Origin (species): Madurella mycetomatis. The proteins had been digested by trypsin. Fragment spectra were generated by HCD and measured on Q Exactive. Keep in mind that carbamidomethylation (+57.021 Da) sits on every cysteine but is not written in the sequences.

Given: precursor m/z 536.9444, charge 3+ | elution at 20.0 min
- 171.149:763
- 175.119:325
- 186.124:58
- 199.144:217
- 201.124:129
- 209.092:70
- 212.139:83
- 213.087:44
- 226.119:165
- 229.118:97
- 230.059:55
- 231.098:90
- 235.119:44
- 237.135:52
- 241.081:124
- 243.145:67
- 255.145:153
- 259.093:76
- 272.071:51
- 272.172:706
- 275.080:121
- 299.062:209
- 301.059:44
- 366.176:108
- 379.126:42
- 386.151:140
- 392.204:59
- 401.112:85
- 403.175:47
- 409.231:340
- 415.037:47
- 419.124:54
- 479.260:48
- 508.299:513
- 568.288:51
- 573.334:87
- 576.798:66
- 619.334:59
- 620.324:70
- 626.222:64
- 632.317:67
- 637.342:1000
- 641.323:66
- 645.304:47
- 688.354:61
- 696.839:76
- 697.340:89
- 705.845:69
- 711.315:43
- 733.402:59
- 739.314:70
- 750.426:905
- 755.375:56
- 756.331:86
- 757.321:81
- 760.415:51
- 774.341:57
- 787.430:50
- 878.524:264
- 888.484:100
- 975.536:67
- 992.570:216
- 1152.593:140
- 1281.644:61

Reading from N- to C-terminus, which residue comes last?
The residue is arginine (R).

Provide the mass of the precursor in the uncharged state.
The neutral mass is 1607.811 Da, from (m/z − 1.00728) × 3.

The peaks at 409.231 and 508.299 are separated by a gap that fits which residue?
Subtraction gives 99.068, which matches the residue mass of valine (V) (99.068).

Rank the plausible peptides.
VVEECNKIEVHPR [confident]

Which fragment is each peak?
a2 (171.149), y1 (175.119), b2 (199.144), int(VE-28) (201.124), int(VE) (229.118), int(EE-28) (231.098), int(HP) (235.119), int(VH) (237.135), int(EE-18) (241.081), int(NK) (243.145), y2-17 (255.145), int(EE) (259.093), y2 (272.172), int(CN) (275.080), int(EVH) (366.176), y3-17 (392.204), int(EEC-18) (401.112), int(CNK) (403.175), y3 (409.231), int(EEC) (419.124), int(IEVH) (479.260), y4 (508.299), y9-17(2+) (568.288), y9(2+) (576.798), y5-18 (619.334), y10-18(2+) (632.317), y5 (637.342), y10(2+) (641.323), y11-18(2+) (696.839), y11-18(2+) iso1 (697.340), y11(2+) (705.845), y6-17 (733.402), y6 (750.426), y12(2+) (755.375), y7 (878.524), y8-17 (975.536), y8 (992.570), y9 (1152.593), y10 (1281.644)